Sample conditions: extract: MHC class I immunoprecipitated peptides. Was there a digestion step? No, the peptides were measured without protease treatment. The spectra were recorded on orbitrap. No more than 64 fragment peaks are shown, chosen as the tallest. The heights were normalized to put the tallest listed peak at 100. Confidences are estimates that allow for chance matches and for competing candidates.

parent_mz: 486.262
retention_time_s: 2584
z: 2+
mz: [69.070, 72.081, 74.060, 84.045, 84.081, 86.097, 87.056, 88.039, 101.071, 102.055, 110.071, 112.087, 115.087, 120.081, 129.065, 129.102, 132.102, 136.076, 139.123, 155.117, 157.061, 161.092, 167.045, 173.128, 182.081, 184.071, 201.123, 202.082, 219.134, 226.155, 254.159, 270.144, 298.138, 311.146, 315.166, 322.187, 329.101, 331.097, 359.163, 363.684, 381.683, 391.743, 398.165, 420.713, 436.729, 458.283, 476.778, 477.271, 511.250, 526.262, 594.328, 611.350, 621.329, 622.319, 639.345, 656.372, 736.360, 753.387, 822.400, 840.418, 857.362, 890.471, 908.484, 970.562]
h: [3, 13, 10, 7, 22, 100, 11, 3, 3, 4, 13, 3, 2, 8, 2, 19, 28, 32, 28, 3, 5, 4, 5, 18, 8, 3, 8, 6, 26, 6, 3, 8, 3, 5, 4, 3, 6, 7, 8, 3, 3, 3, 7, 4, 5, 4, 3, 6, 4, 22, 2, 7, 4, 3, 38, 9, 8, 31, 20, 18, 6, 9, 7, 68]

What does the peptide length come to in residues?
9 amino acid residues.

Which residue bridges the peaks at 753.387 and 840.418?
Taking the difference yields 87.031, in agreement with serine (S), residue mass 87.032.

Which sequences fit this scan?
KPNGEINSI, probability 99%

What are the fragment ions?
y1 (132.10) | y2 (219.13) | b2 (226.16) | b5 (526.26) | b6 (639.35) | b7 (753.39) | b8 (840.42) | b8^2 (420.71) | y2-H2O (201.12) | y3-H2O (315.17) | b3-H2O (322.19) | b6-H2O (621.33) | b6-NH3 (622.32) | b7-NH3 (736.36) | a6 (611.35) | internal NS-H2O (184.07) | internal NS (202.08) | internal PNGE (398.17) | internal PNGEI (511.25) | Imm-E-H2O (84.05) | Imm-K-NH3 (84.08) | Imm-L/I (86.10) | Imm-N (87.06) | Imm-E (102.06)

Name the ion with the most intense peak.
At m/z 86.097 the ion is Imm-L/I, which denotes the immonium ion of leucine or isoleucine.

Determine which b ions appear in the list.
b2, b5, b6, b7 and b8.

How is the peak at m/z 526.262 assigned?
Identity of m/z 526.262: b5 - the first 5 residues (KPNGE), charge 1+.

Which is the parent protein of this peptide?
Queuosine 5'-phosphate N-glycosylase/hydrolase (QNG1, Q5T6V5), residues 303 to 311.